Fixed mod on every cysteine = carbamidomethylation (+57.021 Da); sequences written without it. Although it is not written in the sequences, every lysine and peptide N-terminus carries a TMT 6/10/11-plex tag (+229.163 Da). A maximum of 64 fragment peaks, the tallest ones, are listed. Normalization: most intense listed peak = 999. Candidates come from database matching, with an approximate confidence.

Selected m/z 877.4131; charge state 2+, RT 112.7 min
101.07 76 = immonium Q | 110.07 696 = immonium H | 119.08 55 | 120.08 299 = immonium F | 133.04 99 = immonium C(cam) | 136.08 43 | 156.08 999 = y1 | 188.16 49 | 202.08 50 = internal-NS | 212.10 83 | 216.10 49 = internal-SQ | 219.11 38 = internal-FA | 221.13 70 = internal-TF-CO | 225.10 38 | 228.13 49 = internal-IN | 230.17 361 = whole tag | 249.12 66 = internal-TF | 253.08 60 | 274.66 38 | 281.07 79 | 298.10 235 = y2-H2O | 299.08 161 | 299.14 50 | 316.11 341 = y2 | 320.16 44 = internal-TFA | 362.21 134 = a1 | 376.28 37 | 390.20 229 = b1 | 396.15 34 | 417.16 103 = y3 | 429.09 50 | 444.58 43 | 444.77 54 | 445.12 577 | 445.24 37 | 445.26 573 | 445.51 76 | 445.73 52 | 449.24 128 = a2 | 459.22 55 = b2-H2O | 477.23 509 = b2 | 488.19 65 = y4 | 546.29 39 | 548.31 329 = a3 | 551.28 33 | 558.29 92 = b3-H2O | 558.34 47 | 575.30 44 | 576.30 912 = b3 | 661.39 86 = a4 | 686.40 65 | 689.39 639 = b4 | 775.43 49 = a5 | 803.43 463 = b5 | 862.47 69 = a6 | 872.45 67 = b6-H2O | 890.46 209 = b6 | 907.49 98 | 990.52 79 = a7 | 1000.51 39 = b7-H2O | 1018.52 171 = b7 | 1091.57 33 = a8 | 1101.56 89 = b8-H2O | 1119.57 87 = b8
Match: CSVINSQTFATCH
Est. probability: 99%
Other candidates: none close
Error: -0.6 ppm | Intensity explained: 76% | Bonds covered: 12 of 12 | Observed mass: 1752.812 Da | Peptide ends: one end was not made by the enzyme | Residues whose order the peaks leave open: none

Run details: Organism(s): Homo sapiens. Sample conditions: material: seminal plasma. Protease used: trypsin. Fragmentation was carried out by HCD, with LTQ Orbitrap Velos as the instrument.